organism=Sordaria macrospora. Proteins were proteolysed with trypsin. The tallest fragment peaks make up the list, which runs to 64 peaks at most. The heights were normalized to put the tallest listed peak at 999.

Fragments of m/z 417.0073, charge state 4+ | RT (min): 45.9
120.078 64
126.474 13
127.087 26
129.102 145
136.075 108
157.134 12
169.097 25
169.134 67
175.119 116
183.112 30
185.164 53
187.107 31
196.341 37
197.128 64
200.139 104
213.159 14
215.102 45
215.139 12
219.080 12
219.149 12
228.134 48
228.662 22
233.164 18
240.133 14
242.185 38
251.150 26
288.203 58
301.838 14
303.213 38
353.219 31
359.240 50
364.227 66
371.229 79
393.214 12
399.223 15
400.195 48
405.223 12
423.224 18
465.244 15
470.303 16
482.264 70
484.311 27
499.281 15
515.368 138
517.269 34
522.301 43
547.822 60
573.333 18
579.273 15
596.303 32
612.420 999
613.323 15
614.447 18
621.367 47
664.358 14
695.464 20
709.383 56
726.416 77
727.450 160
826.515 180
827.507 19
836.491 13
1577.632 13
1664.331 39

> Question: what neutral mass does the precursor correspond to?
With 1.00728 as the proton mass, (m/z − 1.00728) × 4 = 1664.000 Da.

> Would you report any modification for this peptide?
No, there is none to report.

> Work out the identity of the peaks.
y1 +R (175.119) | y2 +K (303.213) | y4 +VL (515.368) | y5 +P (612.420) | y6 +D (727.450) | y6(2+) (364.227) | y7 +V (826.515) | y8(2+) +I (470.303) | b2 +LK (242.185) | b3 +E (371.229) | b4 +L (484.311) | b6 +QN (726.416) | y3-NH3(2+) (200.139) | b3-H2O (353.219) | b6-NH3 (709.383) | int. PV-CO (169.134) | int. IV-CO (185.164) | int. VD-CO (187.107) | int. PV (197.128) | int. IV (213.159) | int. VD (215.102) | int. NI (228.134)

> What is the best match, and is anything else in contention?
LKELQNIVDPVLKR
Probability: 99%